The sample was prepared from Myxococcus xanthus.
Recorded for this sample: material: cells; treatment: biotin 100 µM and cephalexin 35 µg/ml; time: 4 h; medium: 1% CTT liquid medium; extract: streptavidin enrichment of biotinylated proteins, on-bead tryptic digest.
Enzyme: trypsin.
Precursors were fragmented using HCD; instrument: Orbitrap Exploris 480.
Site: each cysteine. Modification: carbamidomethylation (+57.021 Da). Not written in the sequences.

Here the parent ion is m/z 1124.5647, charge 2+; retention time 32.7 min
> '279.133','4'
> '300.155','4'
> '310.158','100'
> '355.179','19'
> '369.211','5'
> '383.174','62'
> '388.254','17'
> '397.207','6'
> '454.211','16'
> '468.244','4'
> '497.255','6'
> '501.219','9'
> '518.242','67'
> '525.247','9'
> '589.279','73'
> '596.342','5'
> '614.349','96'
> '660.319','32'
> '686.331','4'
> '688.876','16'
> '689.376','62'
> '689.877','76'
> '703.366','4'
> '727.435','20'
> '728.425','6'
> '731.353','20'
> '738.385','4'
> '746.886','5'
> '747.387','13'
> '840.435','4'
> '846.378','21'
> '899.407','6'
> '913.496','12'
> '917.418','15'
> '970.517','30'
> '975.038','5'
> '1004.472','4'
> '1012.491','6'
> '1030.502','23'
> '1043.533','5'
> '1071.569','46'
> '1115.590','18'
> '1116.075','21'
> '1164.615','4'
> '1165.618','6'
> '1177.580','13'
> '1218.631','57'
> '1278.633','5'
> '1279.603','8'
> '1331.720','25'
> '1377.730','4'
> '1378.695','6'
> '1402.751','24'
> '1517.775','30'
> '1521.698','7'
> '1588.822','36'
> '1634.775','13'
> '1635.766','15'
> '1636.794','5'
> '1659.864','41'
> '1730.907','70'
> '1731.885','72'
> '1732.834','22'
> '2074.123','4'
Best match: YK[+226.0776]AAADALFTGGELPEGLAK
Match confidence: high
PTMs: biotinylation on K2
Molecular formula: C102H158N24O31S
Calculated monoisotopic mass: 2247.1246 Da
Matched intensity: 59%
Bonds covered: 13 of 19
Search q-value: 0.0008
Order not fixed by the main ion series: Y1-K2, G12-E13, P15-E16, G17-K20
Peak assignments:
> '279.133','4' <none>
> '300.155','4' <int(DAL)>
> '310.158','100' <none>
> '355.179','19' <none>
> '369.211','5' <none>
> '383.174','62' <none>
> '388.254','17' <y4>
> '397.207','6' <int(GELP)>
> '454.211','16' <none>
> '468.244','4' <int(PEGLA)>
> '497.255','6' <int(K[+226.0776]AA)>
> '501.219','9' <b2-NH3>
> '518.242','67' <b2>
> '525.247','9' <none>
> '589.279','73' <b3>
> '596.342','5' <y6-H2O>
> '614.349','96' <y6>
> '660.319','32' <b4>
> '686.331','4' <none>
> '688.876','16' <none>
> '689.376','62' <none>
> '689.877','76' <none>
> '703.366','4' <none>
> '727.435','20' <y7>
> '728.425','6' <none>
> '731.353','20' <b5>
> '738.385','4' <none>
> '746.886','5' <none>
> '747.387','13' <none>
> '840.435','4' <none>
> '846.378','21' <b6>
> '899.407','6' <b7-H2O>
> '913.496','12' <y9>
> '917.418','15' <b7>
> '970.517','30' <y10>
> '975.038','5' <none>
> '1004.472','4' <none>
> '1012.491','6' <b8-H2O>
> '1030.502','23' <b8>
> '1043.533','5' <none>
> '1071.569','46' <y11>
> '1115.590','18' <none>
> '1116.075','21' <none>
> '1164.615','4' <none>
> '1165.618','6' <none>
> '1177.580','13' <b9>
> '1218.631','57' <y12>
> '1278.633','5' <b10>
> '1279.603','8' <none>
> '1331.720','25' <y13>
> '1377.730','4' <none>
> '1378.695','6' <none>
> '1402.751','24' <y14>
> '1517.775','30' <y15>
> '1521.698','7' <b13>
> '1588.822','36' <y16>
> '1634.775','13' <b14>
> '1635.766','15' <b14 M+1>
> '1636.794','5' <none>
> '1659.864','41' <y17>
> '1730.907','70' <y18>
> '1731.885','72' <none>
> '1732.834','22' <none>
> '2074.123','4' <none>